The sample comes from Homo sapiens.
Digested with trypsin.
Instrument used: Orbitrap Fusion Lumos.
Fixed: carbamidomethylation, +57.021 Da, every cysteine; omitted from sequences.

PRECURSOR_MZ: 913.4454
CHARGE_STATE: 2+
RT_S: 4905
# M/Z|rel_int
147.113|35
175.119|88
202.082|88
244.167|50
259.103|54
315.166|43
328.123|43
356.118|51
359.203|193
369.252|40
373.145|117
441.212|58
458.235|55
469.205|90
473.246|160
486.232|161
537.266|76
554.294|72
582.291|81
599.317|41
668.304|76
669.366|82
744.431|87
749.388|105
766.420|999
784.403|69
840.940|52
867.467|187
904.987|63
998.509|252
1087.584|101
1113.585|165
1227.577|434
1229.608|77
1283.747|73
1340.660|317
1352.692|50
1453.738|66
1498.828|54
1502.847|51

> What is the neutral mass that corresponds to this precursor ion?
By the relation M = (m/z − 1.00728) × 2, M is 1824.876 Da.

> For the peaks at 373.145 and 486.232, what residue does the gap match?
gap=113.087; residue=leucine or isoleucine (L/I); residue mass=113.084

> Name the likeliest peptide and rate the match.
NSGNLLNDMTPPVNPSR
Reliability: 99%
Other possibilities: none close

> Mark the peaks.
175.12: y1+ | 202.08: b2+ | 259.10: b3+ | 356.12: b4-NH3+ | 359.20: y3+ | 373.15: b4+ | 458.24: a5+ | 469.21: b5-NH3+ | 473.25: y4+ | 486.23: b5+ | 582.29: b6-NH3+ | 599.32: b6+ | 669.37: y6+ | 749.39: y7-NH3+ | 766.42: y7+ | 784.40: y14++ | 867.47: y8+ | 998.51: y9+ | 1227.58: y11+ | 1340.66: y12+ | 1453.74: y13+

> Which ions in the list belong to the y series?
y1, y3, y4, y6, y7, y8, y9, y11, y12, y13 and y14.